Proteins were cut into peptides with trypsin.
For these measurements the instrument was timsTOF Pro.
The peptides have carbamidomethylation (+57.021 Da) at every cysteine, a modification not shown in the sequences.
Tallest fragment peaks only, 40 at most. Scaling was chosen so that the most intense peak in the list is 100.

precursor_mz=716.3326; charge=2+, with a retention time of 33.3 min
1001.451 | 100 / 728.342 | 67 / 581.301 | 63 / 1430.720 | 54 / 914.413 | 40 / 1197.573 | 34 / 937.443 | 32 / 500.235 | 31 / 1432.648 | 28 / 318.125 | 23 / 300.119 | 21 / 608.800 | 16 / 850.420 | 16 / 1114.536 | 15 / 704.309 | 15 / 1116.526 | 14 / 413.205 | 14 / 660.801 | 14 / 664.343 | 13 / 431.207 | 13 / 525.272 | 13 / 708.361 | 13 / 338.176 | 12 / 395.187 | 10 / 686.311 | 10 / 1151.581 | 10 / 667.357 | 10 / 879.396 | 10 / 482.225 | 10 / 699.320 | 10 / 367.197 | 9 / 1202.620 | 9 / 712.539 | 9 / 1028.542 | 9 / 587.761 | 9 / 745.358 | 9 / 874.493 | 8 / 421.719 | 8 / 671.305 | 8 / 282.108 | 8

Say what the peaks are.
338.176 [y2], 581.301 [y5], 728.342 [y6], 914.413 [y7], 1001.451 [y8], 1114.536 [y9], 318.125 [b3], 431.207 [b4], 704.309 [b6], 850.420 [y7-CH4SO], 937.443 [y8-CH4SO], 1151.581 [y10-CH4SO], 1197.573 [y10-H2O], 300.119 [b3-H2O], 413.205 [b4-H2O], 500.235 [b5-H2O], 686.311 [b6-H2O]

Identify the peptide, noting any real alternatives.
ESTLSWM[Oxidation]GSVYR (prob. 99%)

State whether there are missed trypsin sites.
None were missed.

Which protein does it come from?
Signal peptide peptidase A (sppA, A0A0H3C8B4), residues 206 to 217.

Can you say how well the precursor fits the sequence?
Calculated m/z: 716.3323; error: +0.4 ppm.